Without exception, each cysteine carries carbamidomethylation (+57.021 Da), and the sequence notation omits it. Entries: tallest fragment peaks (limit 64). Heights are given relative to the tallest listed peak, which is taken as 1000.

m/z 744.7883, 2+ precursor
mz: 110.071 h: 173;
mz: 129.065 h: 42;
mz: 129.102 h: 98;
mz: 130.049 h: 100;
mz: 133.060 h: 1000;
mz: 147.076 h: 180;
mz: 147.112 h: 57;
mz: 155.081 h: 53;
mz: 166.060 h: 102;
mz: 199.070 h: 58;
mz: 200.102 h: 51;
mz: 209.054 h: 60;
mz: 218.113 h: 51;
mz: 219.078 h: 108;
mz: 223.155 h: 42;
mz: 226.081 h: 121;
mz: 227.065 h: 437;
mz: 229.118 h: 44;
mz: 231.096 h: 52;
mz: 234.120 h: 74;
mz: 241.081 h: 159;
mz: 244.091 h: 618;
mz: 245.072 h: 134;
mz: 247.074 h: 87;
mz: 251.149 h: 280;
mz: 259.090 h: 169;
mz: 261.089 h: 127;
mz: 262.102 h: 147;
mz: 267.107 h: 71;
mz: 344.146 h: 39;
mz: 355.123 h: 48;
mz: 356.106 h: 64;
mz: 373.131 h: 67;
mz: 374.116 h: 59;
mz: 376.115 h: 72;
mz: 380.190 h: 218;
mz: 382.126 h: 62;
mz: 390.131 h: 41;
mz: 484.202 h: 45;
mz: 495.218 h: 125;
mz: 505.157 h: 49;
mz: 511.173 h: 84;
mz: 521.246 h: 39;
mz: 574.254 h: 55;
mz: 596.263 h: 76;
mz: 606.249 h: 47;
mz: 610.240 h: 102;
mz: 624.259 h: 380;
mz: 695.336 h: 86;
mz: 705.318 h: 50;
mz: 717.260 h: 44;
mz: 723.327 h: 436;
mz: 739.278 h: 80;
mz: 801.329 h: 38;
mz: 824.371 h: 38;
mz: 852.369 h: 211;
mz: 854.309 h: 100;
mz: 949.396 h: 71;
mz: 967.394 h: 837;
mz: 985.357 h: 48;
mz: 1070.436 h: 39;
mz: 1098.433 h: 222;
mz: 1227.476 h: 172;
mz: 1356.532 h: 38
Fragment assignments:
- y1, 133.060
- y2, 262.102
- b2, 251.149
- b3, 380.190
- b4, 495.218
- b5, 624.259
- b6, 723.327
- b7, 852.369
- b8, 967.394
- b8(2+), 484.202
- b9, 1098.433
- b10, 1227.476
- y2-H2O, 244.091
- y3-H2O, 373.131
- y3-NH3, 374.116
- y4-NH3, 505.157
- b5-H2O, 606.249
- b6-H2O, 705.318
- a2, 223.155
- a5, 596.263
- a6, 695.336
- a7, 824.371
- a9, 1070.436
- int(DM-CO), 219.078
- int(EV), 229.118
- int(EE-CO), 231.096
- int(EE-H2O), 241.081
- int(DM), 247.074
- int(EE), 259.090
- int(ME), 261.089
- int(HE), 267.107
- int(DEV), 344.146
- int(EDM), 376.115
- int(MEE), 390.131
- int(HEDE), 511.173
- Imm-H, 110.071
Assignment: IHEDEVEDMEEN (prob. 99%)
Formula: C59H89N15O28S
Calculated monoisotopic mass: 1487.5722 Da
Mass error: -6.8 ppm
Share of listed intensity explained: 73%
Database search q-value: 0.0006
Protein match: Probable JmjC domain-containing histone demethylation protein 2C (JMJD1C, Q15652)
Protein positions: 2529-2540
Precursor neutral mass: 1487.562 Da
Residues the ladder does not order: I1-H2

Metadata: Source organism: Homo sapiens. Recorded for this sample: strain: A549; material: cell lysate immunoprecipitate; extract: anti-FLAG immunoprecipitation. Proteolysis was carried out with trypsin. Data were collected with HCD fragmentation on Orbitrap Exploris 480.